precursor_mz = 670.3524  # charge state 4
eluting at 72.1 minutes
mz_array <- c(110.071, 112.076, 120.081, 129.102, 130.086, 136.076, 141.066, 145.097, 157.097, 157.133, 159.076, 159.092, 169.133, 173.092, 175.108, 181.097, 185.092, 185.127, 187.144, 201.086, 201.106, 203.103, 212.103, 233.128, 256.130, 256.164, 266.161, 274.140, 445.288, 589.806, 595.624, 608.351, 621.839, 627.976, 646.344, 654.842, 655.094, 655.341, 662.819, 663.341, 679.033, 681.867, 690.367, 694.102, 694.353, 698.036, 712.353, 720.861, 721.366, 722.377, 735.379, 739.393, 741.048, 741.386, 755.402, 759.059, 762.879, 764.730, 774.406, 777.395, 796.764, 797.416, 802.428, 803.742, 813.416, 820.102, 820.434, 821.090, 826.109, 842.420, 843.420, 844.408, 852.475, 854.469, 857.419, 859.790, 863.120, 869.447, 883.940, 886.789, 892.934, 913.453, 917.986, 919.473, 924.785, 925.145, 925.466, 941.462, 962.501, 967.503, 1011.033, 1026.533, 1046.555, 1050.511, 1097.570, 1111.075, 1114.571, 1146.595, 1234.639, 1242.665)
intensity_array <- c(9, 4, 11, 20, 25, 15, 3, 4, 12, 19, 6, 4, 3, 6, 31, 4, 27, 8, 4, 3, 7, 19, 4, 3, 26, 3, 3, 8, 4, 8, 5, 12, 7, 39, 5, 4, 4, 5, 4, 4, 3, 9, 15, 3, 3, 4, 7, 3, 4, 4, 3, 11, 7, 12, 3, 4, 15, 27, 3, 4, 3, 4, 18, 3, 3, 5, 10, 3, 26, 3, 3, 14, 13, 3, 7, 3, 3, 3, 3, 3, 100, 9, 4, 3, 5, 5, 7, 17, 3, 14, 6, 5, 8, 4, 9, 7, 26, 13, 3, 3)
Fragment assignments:
110.071 imm(H)
120.081 imm(F)
136.076 imm(Y)
145.097 internal-TA-CO
157.133 internal-AI-CO
159.092 imm(W)
173.092 internal-TA
175.108 a2
185.092 b2-H2O
185.127 internal-AI
201.086 internal-AE
203.103 b2
256.130 b3-H2O
256.164 internal-AIA
266.161 internal-HK
274.140 b3
445.288 y4
608.351 y5
621.839 y10(2+)
690.367 y11(2+)
698.036 y17(3+)
739.393 y6
741.048 y18(3+)
741.386 y18(3+) isotope
764.730 y19(3+)
774.406 b14-NH3(2+)
802.428 y20(3+)
826.109 y21(3+)
852.475 y7
859.790 y22(3+)
917.986 y15(2+)
967.503 y8
1011.033 y16(2+)
1046.555 y17(2+)
1111.075 y18(2+)
1114.571 y9
1146.595 y19(2+)
1242.665 y10
Candidate sequences: {"TTAIAEAWARLDHKFDLMYAKRA": "99%"}
Chemical formula: C121H188N34O33S
Calculated mass: 2677.3799 Da
Mass error: +0.2 ppm
Matched intensity: 48%
Cleavages seen: 16 of 22
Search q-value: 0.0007

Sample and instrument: Species in the dataset: Escherichia coli and Homo sapiens. Experimental condition: strain: A549; material: cells. Measurement was carried out with no protease digestion. Acquired on Orbitrap Exploris 480 with HCD.